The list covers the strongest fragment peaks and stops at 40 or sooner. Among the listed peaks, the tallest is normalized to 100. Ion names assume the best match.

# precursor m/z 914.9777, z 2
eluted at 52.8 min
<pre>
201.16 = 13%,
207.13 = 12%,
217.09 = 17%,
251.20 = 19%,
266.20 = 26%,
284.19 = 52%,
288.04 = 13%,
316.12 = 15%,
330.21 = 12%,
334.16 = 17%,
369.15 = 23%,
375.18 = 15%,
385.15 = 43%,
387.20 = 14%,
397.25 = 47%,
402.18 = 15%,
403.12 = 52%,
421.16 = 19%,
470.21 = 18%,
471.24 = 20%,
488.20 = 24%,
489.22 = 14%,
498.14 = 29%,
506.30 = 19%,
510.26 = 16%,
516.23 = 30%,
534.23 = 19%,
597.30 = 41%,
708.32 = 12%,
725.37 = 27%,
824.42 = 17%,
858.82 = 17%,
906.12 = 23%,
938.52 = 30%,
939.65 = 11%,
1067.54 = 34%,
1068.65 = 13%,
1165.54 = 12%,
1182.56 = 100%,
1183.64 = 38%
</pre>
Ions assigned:
284.19 y2 +HK
397.25 y3 +L
510.26 y4 +I
597.30 y5 +S
725.37 y6 +Q
824.42 y7 +V
938.52 y8 +N
470.21 y8^2
1067.54 y9 +E
1182.56 y10 +D
334.16 b3 +EGF
421.16 b4 +S
534.23 b5 +L
266.20 y2-H2O
708.32 y6-NH3
1165.54 y10-NH3
316.12 b3-H2O
403.12 b4-H2O
516.23 b5-H2O
506.30 a5
906.12 p-H2O^2
939.65 y8+i
1068.65 y9+i
1183.64 y10+i
Putative peptide: EGFSLLDENVQSILHK
Chance of being right: 0.99
Chemical formula: C81H129N21O27
Calculated mass: 1827.9367 Da
Precursor error: +2.3 ppm
Cleavages seen: 12 of 15

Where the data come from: Organism: Bacillus subtilis subsp. subtilis NCIB 3610 = ATCC 6051 = DSM 10. Conditions of this sample: strain: NCIB 3610; material: pellicle biofilm cells; time: 28 h. The digest was prepared with trypsin. Fragmentation = HCD. Fragment tolerance: 0.5 m/z.